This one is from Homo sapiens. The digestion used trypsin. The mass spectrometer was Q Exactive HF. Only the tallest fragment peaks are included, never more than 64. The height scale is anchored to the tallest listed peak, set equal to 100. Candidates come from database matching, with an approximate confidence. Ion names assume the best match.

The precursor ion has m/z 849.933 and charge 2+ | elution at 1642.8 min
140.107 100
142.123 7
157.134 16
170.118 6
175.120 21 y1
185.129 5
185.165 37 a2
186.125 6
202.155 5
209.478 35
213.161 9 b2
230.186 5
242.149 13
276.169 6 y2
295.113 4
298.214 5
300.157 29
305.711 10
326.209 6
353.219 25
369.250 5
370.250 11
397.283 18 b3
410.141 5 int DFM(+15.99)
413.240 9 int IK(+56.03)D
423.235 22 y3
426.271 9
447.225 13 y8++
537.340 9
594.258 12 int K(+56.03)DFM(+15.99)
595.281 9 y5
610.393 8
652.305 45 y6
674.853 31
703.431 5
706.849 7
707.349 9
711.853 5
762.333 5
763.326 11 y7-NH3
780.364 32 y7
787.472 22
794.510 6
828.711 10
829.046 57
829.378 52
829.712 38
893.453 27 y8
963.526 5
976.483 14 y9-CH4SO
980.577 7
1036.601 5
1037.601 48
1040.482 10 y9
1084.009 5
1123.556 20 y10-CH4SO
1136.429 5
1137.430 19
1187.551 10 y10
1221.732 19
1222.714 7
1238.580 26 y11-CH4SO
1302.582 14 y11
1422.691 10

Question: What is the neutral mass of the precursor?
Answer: Mass (neutral) 1697.851 Da, computed as (m/z − 1.00728) × 2.

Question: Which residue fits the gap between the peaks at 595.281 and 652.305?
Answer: Gap 57.024: glycine (G), residue mass 57.021.

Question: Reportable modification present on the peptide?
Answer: Yes: propionylation on K3 and oxidation on M6.

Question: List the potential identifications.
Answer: VIK(+56.03)DFM(+15.99)IQGGDFTR (confidence 0.90)